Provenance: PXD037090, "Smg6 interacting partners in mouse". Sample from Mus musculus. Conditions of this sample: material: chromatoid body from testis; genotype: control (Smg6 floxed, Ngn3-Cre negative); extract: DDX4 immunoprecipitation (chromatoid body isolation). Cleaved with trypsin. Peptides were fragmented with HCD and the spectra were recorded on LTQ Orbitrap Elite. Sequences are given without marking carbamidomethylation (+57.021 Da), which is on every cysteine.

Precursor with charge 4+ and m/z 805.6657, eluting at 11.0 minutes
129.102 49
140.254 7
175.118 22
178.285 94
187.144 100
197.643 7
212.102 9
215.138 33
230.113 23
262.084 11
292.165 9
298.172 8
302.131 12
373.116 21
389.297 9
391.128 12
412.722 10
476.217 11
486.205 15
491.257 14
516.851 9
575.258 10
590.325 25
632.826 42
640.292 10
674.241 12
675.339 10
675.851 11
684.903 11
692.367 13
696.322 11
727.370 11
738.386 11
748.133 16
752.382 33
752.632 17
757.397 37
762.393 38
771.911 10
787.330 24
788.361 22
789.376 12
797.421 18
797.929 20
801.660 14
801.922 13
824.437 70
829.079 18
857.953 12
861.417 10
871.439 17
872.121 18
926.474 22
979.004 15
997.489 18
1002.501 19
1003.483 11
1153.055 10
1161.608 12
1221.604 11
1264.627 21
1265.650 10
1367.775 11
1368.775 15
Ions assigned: [(175.118, "y1+ +R"), (491.257, "y4+ +STQ"), (590.325, "y5+ +V"), (824.437, "y7+ +PH"), (412.722, "y7++"), (1264.627, "y11+"), (632.826, "y11++"), (997.489, "y17++"), (1161.608, "y21++"), (829.079, "y22+++ +Y"), (1002.501, "y26+++"), (215.138, "b2+ +TI"), (797.421, "b14++"), (298.172, "b3-H2O+"), (187.144, "a2+"), (212.102, "internal-TAG-H2O"), (230.113, "internal-TAG"), (797.929, "b14++ isotope")]
Leading candidate: TITQYKYTAGVRNPPQHPNTQPHVSTQR
Reliability: probable, 90%
Not ruled out: none in contention
Molecular formula: C140H219N45O43; Explained intensity: 38%; From protein: Polyadenylate-binding protein (Pabpc6, Q9D4E6); Position in protein: 514-541; Protein's organism: Mus musculus; Measured neutral mass: 3218.634 Da; Order taken from the database: T1-I2, T3-K6, T8-V11, R12-P14, P15-H17, P18-Q21, P22-H23, S25-Q27